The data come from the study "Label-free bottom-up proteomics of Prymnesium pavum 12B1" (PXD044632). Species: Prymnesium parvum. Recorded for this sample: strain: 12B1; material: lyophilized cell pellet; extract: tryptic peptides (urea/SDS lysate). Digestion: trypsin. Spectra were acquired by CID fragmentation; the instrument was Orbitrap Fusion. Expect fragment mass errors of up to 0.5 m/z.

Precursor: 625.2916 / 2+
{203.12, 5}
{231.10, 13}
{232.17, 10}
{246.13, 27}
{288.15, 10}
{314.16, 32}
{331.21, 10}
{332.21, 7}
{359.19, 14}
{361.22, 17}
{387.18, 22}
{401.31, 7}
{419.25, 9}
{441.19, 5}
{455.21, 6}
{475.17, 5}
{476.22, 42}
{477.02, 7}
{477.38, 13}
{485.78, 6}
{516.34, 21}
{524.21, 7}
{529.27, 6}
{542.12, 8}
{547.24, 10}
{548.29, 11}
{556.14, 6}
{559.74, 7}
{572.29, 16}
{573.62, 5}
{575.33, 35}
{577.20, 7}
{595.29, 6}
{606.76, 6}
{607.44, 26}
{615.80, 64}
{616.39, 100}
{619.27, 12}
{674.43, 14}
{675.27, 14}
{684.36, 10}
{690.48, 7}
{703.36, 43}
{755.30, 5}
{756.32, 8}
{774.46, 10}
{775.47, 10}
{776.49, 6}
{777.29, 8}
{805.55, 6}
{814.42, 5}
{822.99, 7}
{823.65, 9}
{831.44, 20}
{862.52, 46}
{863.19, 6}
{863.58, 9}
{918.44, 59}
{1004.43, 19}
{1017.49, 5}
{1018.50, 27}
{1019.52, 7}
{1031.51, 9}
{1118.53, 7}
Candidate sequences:
#1 MSISQQVDDAR (almost certain)
Modified residues: none
Precursor error: -6.6 ppm
Cleavages seen: 9 of 10
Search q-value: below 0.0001
Source protein: enoyl-[acyl-carrier-protein] reductase (AB1Y20_004257, A0AB34J974)
Position in protein: 89-99
Species: Prymnesium parvum
Fragment matches: 246.13 is y2, 288.15 is y5++, 314.16 is b3-H2O, 332.21 is b3, 361.22 is y3, 401.31 is b4-H2O, 419.25 is b4, 476.22 is y4, 516.34 is y9++, 529.27 is b5-H2O, 547.24 is b5, 559.74 is y10++, 575.33 is y5, 616.39 is prec-H2O++, 675.27 is b6, 703.36 is y6, 756.32 is b7-H2O, 774.46 is b7, 814.42 is y7-NH3, 831.44 is y7, 918.44 is y8, 1004.43 is b9, 1031.51 is y9, 1118.53 is y10